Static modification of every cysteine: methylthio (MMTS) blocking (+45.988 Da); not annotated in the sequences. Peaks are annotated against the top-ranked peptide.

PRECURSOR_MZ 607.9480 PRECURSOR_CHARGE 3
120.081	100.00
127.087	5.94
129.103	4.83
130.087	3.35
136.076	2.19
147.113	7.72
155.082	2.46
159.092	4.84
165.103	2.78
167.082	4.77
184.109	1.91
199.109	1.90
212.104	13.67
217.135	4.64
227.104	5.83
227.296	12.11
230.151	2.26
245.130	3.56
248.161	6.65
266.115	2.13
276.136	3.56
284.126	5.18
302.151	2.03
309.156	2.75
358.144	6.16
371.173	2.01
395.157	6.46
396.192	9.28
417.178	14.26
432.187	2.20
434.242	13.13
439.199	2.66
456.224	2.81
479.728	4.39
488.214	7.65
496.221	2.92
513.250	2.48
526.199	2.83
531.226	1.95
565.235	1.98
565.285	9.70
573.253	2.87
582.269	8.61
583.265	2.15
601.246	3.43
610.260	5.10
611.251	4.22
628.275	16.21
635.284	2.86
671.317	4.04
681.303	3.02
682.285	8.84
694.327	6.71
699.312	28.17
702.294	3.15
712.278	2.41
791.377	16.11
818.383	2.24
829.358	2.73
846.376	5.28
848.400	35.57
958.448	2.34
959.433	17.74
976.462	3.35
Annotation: y(1) +K = 147.113, y(2) +T = 248.161, y(3) +W = 434.242, y(4) +M = 565.285, y(5) +E = 694.327, y(6) +P = 791.377, y(6)++ = 396.192, y(7) +G = 848.400, y(8) +Q = 976.462, b(2) +PN = 212.104, b(3) +P = 309.156, b(4) +F = 456.224, b(5) +G = 513.250, b(6) +D = 628.275, b(7) +A = 699.312, b(8) +F = 846.376, y(1)-H2O = 129.103, y(1)-NH3 = 130.087, y(2)-H2O = 230.151, y(8)-H2O = 958.448, y(8)-NH3 = 959.433, y(8)-H2O++ = 479.728, b(4)-NH3 = 439.199, b(5)-NH3 = 496.221, b(6)-H2O = 610.260, b(6)-NH3 = 611.251, b(7)-H2O = 681.303, b(7)-NH3 = 682.285, b(8)-NH3 = 829.358, a(2) = 184.109, a(7) = 671.317, a(8) = 818.383, int GP-CO = 127.087, int GP = 155.082, int PE-CO = 199.109, int PF-CO = 217.135, int PE = 227.104, int PF = 245.130, int GPE-H2O = 266.115, int FQ = 276.136, int GPE = 284.126, int PFG = 302.151, int PEM = 358.144, int PFGD = 417.178, int PFGDA = 488.214, int PFGDAF = 635.284, imm(F) = 120.081, imm(W) = 159.092
Top hit: PNPFGDAFQGPEMWTK, 0.99
Molecular formula: C84H116N20O24S; Error: +1.6 ppm; Backbone bonds with an ion: 14 of 15; Neutral mass: 1820.822 Da; Peptide ends: one end was not made by the enzyme

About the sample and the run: Organism(s): Arabidopsis thaliana. Sample details: strain: Col-0; material: seedlings, 7-day-old; extract: streptavidin pull-down of biotinylated proteins, on-bead trypsin digest. The protease used was trypsin. The measurements used Orbitrap Exploris 480 as the mass spectrometer and HCD for fragmentation.